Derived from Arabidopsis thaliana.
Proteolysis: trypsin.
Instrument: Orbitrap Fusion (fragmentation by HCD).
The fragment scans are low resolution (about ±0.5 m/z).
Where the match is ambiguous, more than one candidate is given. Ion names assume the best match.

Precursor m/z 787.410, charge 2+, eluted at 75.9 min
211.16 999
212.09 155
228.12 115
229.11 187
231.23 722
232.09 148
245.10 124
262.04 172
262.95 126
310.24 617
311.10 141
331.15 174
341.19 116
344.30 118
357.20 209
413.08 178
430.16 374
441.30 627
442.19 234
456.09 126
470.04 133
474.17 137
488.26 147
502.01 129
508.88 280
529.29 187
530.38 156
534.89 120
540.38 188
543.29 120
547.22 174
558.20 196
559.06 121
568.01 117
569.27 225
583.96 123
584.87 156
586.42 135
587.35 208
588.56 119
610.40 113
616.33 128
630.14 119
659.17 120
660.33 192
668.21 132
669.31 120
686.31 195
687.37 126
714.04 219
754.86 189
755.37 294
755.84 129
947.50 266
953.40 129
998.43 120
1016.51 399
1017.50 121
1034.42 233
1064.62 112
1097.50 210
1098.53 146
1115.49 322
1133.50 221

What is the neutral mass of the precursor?
1572.805 Da, from (m/z − 1.00728) × 2.

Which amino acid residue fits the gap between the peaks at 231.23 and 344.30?
The two peaks differ by 113.07; this matches leucine or isoleucine (L/I), residue mass 113.08.

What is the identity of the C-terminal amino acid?
The residue is leucine or isoleucine (L/I).

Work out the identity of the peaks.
{"y2": 231.23, "y3": 344.30, "y4": 441.30, "y5": 540.38, "b2": 229.11, "b5": 488.26, "b6": 587.35, "b7": 686.31, "b9": 947.50, "b10": 1034.42, "b11": 1133.50, "b2-H2O": 211.16, "b6-H2O": 569.27, "b10-H2O": 1016.51, "b11-H2O": 1115.49, "y4 13C": 442.19, "b10-H2O 13C": 1017.50}

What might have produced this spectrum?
{"LDDGSVVNM(ox)SVPIVL": "high"}

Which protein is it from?
ATP sulfurylase 1, chloroplastic (APS1, Q9LIK9), residues 122 to 136 (other genes whose proteins hold it: 2).

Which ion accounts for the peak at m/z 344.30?
Peak at m/z 344.30, assigned y3: the last 3 residues (IVL), charge 1+.